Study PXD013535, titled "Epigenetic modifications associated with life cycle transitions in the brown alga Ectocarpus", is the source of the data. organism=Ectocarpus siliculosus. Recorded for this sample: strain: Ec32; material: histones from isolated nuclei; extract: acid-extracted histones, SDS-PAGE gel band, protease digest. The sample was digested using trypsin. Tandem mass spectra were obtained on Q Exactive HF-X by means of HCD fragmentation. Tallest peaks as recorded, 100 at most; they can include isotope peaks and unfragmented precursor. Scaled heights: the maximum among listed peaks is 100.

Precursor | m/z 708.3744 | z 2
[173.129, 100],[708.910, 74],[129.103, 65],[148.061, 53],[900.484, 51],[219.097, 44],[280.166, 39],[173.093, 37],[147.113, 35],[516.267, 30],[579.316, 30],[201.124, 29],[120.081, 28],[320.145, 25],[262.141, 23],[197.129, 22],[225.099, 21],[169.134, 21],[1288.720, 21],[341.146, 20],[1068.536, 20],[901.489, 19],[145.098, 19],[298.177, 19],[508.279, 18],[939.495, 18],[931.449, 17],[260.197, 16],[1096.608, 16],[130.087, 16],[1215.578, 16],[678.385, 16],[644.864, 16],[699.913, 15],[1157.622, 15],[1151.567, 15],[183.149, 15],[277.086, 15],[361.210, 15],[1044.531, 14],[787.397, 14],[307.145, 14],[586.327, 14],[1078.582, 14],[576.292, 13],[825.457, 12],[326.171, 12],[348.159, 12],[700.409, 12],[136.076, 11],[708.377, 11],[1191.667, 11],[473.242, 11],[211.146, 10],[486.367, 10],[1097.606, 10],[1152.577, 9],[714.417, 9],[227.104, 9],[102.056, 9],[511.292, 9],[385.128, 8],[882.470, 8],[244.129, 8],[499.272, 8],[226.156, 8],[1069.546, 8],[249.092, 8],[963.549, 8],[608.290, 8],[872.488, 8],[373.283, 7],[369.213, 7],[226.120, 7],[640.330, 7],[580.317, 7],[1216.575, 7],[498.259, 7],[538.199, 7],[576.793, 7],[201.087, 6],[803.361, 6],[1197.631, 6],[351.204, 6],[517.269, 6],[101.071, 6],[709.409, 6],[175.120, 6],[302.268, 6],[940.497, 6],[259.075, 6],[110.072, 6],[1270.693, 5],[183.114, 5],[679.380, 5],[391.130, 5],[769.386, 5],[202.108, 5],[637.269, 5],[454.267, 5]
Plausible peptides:
* ADKPVEFLPVTAE (0.99)
Modifications: none
Chemical formula: C65H102N14O21
Monoisotopic mass: 1414.7344 Da
Precursor error: -0.1 ppm
Intensity explained: 30%
Termini: one end was not made by the enzyme
Stretches of unproven order: A1-V5
Assigned peaks: imm E = 102.056, imm F = 120.081, y1 = 148.061, y2-H2O = 201.087, y2 = 219.097, internal PVT-H2O = 280.166, internal PVT = 298.177, y3 = 320.145, internal PVE = 326.171, internal PVTA = 369.213, internal KPVE = 454.267, internal PVEF = 473.242, y5-H2O = 498.259, b9 2+ = 499.272, b5 = 511.292, y5 = 516.267, y5 M+1 = 517.269, internal PVEFL = 586.327, b6 = 640.330, precursor 2+ = 708.377, b7-H2O = 769.386, b7 = 787.397, a8 = 872.488, b8-H2O = 882.470, b8 = 900.484, b8 M+1 = 901.489, b10 = 1096.608, b10 M+1 = 1097.606